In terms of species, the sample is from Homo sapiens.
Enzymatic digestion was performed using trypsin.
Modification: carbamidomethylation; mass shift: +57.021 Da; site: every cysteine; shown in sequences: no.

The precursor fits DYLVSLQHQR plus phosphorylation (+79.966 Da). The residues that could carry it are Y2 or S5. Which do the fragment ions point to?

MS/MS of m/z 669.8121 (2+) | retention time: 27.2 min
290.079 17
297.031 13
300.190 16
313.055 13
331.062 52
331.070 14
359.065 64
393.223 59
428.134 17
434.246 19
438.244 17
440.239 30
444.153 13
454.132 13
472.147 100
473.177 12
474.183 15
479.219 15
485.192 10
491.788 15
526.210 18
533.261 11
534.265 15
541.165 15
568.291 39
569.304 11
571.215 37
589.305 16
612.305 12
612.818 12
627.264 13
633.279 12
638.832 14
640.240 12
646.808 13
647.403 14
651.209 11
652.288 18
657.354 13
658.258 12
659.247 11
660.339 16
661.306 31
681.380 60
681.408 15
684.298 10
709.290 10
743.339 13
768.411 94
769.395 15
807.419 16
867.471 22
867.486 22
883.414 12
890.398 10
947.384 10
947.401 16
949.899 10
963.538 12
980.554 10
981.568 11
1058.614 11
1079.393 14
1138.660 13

The fragment evidence, b2 at 359.065, b3 at 472.147 and y6 at 768.411, agrees with Y2 but not with S5. The modification is assigned to Y2: DY[+79.9663]LVSLQHQR.

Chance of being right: 0.99
Peak labels: 300.190 = int(LVS), 331.070 = a2, 359.065 = b2, 434.246 = y7^2, 440.239 = y3, 444.153 = a3, 454.132 = b3-18, 472.147 = b3, 568.291 = y4, 571.215 = b4, 612.305 = y9^2, 640.240 = b5-18, 658.258 = b5, 661.306 = parent-17^2, 681.380 = y5, 768.411 = y6, 867.486 = y7, 963.538 = y8-17, 980.554 = y8